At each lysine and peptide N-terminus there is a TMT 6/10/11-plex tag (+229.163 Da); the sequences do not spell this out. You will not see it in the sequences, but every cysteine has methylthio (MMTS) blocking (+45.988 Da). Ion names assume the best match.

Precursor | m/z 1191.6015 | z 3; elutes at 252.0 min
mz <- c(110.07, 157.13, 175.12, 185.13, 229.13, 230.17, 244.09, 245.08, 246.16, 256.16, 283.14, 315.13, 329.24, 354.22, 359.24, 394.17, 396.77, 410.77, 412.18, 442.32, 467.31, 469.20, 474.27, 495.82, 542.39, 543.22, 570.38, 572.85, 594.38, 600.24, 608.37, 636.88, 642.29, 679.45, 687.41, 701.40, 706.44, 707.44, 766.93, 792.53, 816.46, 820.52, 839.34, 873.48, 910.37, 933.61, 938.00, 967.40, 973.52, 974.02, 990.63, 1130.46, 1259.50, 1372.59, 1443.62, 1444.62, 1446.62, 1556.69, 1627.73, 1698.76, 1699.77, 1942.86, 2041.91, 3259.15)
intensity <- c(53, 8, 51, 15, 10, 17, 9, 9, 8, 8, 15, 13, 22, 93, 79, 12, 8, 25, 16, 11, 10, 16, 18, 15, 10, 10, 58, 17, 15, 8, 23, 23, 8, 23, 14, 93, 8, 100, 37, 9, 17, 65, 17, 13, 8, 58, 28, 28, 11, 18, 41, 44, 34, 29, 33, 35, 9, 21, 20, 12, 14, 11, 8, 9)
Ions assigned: y1 +R at 175.12 | y2 +A at 246.16 | y3 +I at 359.24 | y4 +D at 474.27 | y7 +SCE at 839.34 | y8 +A at 910.37 | y9 +G at 967.40 | y10 +Y at 1130.46 | y11 +E at 1259.50 | y12 +L at 1372.59 | y13 +A at 1443.62 | y15 +AL at 1627.73 | b1 +V at 329.24 | b2 +L at 442.32 | b4 +GA at 570.38 | b5 +H at 707.44 | b5++ at 354.22 | b6 +I at 820.52 | b6++ at 410.77 | b7 +L at 933.61 | b7++ at 467.31 | b8 +G at 990.63 | b8++ at 495.82 | b10++ +PG at 572.85 | b11++ +A at 608.37 | b12++ +G at 636.88 | b13++ +E at 701.40 | b14++ +M at 766.93 | b15++ +V at 816.46 | b16++ +N at 873.48 | b17++ +E at 938.00 | b18++ +A at 973.52 | y2-NH3 at 229.13 | a4 at 542.39 | a5 at 679.45 | a6 at 792.53 | int(AL-CO) at 157.13 | int(AL) at 185.13 | int(NE) at 244.09 | int(ED) at 245.08 | int(AAL) at 256.16 | int(GPGA) at 283.14 | int(NEA) at 315.13 | int(PGAGE) at 412.18 | int(PGAGEM) at 543.22 | Imm-H at 110.07 | cleaved tag at 230.17 | b18++ 13C at 974.02 | y13 13C at 1444.62
Call: VLGAHILGPGAGEMVNEAALALEYGASCEDIAR, near certain, 99%
Modifications: only the fixed ones | Molecular formula: C151[13C]4H251N40[15N]O49S3 | Calculated monoisotopic mass: 3571.7676 Da | Precursor error: +4.2 ppm | Share of listed intensity explained: 89% | Backbone bonds with an ion: 27 of 32 | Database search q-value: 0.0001 | Precursor neutral mass: 3571.783 Da

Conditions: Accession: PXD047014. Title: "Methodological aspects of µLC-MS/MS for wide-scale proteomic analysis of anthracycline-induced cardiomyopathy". Species of origin: Oryctolagus cuniculus. Conditions of this sample: strain: New Zealand White; material: left ventricular myocardium; tmt channels: daunorubicin-treated and saline control, 3 animals each. Proteins were proteolysed with trypsin. Spectra from Q Exactive, fragmentation method HCD.